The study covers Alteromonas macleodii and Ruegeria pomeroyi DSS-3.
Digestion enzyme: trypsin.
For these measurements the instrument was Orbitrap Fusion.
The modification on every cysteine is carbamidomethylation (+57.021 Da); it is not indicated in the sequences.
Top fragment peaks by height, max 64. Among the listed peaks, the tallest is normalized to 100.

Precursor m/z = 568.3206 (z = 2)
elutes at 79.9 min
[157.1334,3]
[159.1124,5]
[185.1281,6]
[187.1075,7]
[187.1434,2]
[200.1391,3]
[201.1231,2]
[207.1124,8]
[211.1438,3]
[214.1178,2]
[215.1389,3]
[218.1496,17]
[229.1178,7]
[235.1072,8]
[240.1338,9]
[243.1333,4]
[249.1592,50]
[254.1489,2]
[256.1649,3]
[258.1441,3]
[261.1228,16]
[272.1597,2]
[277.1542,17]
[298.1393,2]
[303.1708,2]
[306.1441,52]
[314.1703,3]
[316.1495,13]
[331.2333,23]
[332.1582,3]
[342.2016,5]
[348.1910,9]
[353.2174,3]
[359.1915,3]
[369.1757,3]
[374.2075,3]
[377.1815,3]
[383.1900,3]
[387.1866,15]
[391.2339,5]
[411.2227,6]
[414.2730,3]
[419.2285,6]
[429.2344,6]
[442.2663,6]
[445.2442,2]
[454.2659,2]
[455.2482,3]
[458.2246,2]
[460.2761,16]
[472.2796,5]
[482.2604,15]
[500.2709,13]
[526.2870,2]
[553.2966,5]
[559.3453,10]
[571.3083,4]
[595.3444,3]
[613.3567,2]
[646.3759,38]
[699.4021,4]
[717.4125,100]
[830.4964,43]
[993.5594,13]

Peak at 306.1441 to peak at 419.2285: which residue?
Difference 113.0844, in line with leucine or isoleucine (L/I) (residue mass 113.0841).

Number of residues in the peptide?
The peptide has 11 residues.

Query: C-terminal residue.
K, that is, lysine.

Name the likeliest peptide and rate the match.
- AAYLASVELAK, probability 0.99

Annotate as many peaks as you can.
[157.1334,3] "int. LA-CO"
[159.1124,5] "int. SV-CO"
[185.1281,6] "int. LA"
[187.1075,7] "int. SV"
[187.1434,2] "unassigned"
[200.1391,3] "y2-H2O"
[201.1231,2] "y2-NH3"
[207.1124,8] "int. AY-CO"
[211.1438,3] "unassigned"
[214.1178,2] "unassigned"
[215.1389,3] "int. EL-CO"
[218.1496,17] "y2"
[229.1178,7] "int. VE"
[235.1072,8] "int. AY"
[240.1338,9] "int. ASV-H2O"
[243.1333,4] "int. EL"
[249.1592,50] "int. YL-CO"
[254.1489,2] "int. LAS-H2O"
[256.1649,3] "unassigned"
[258.1441,3] "int. ASV"
[261.1228,16] "unassigned"
[272.1597,2] "int. LAS"
[277.1542,17] "int. YL"
[298.1393,2] "int. SVE-H2O"
[303.1708,2] "unassigned"
[306.1441,52] "b3"
[314.1703,3] "int. ELA"
[316.1495,13] "int. SVE"
[331.2333,23] "y3"
[332.1582,3] "unassigned"
[342.2016,5] "int. VEL"
[348.1910,9] "int. AYL"
[353.2174,3] "unassigned"
[359.1915,3] "unassigned"
[369.1757,3] "unassigned"
[374.2075,3] "unassigned"
[377.1815,3] "unassigned"
[383.1900,3] "unassigned"
[387.1866,15] "int. ASVE"
[391.2339,5] "a4"
[411.2227,6] "unassigned"
[414.2730,3] "unassigned"
[419.2285,6] "b4"
[429.2344,6] "int. SVEL"
[442.2663,6] "y4-H2O"
[445.2442,2] "unassigned"
[454.2659,2] "unassigned"
[455.2482,3] "unassigned"
[458.2246,2] "unassigned"
[460.2761,16] "y4"
[472.2796,5] "unassigned"
[482.2604,15] "unassigned"
[500.2709,13] "unassigned"
[526.2870,2] "unassigned"
[553.2966,5] "unassigned"
[559.3453,10] "y5"
[571.3083,4] "unassigned"
[595.3444,3] "unassigned"
[613.3567,2] "unassigned"
[646.3759,38] "y6"
[699.4021,4] "y7-H2O"
[717.4125,100] "y7"
[830.4964,43] "y8"
[993.5594,13] "y9"

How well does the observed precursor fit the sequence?
The theoretical value, m/z 568.3215, yields a relative error of -1.6 ppm.

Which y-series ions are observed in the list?
y2, y3, y4, y5, y6, y7, y8 and y9.

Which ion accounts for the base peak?
For m/z 717.4125, the assignment is y7: the last 7 residues (ASVELAK), charge 1+.